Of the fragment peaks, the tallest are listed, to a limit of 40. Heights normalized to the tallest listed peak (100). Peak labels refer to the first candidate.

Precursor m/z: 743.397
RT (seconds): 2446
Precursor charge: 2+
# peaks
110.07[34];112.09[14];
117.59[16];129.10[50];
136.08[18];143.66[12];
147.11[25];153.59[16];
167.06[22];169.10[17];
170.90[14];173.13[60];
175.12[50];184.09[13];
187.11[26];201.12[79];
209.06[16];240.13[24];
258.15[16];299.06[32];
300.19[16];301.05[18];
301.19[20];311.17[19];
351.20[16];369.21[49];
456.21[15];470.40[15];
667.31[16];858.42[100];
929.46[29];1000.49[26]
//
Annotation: y1-H2O = 129.10 | y1 = 147.11 | int(AP) = 169.10 | a2 = 173.13 | int(VS) = 187.11 | b2 = 201.12 | int(AAP) = 240.13 | y2-H2O = 258.15 | b3 = 300.19 | int(AAPA) = 311.17 | b4-H2O = 369.21 | y9 = 858.42 | y10 = 929.46 | y11 = 1000.49
Ranked matches: {"SLVSVAAPAAAGQSEK": "90%"}
Share of listed intensity explained: 60%
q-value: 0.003
Taxon: Nitrospira moscoviensis

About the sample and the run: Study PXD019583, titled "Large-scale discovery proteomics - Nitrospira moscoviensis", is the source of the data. The sample analysed here came from Nitrospira moscoviensis. Proteins were digested with trypsin. Instrument = Q Exactive.